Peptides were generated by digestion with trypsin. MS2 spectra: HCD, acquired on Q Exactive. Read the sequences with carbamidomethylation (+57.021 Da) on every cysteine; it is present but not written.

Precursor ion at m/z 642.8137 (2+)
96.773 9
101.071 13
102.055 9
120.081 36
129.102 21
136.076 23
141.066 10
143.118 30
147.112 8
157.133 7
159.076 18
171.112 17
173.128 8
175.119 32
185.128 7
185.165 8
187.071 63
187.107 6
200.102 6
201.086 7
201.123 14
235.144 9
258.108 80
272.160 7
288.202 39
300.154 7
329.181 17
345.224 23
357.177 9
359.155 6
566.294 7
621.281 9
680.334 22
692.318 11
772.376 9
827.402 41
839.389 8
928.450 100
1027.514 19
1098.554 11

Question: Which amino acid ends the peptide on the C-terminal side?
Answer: R, arginine.

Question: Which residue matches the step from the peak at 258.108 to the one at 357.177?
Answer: With a residue mass of 99.068, valine (V) matches the gap of 99.069.

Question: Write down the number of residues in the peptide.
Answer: 11 amino acid residues.

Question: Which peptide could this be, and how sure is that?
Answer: GEAVTFNYDLR
How sure: 0.99

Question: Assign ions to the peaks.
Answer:
y7 928.45
b3 258.11
b2 187.07
y6 827.40
y2 288.20
Imm-F 120.08
y1 175.12
int. AV-CO 143.12
Imm-Y 136.08
y5 680.33
y8 1027.51
a2 159.08
int. AV 171.11
a4 329.18
int. VT 201.12
y9 1098.55
Imm-E 102.06
b4 357.18
int. VT-CO 173.13
int. EAV 300.15
int. EA 201.09
y4 566.29
int. AVT 272.16

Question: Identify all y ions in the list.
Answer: y1, y2, y4, y5, y6, y7, y8 and y9.

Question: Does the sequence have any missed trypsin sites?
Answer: No, none.

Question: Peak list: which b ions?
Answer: b2, b3 and b4.

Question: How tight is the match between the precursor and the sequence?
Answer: m/z (calc) = 642.8146; error = -1.4 ppm.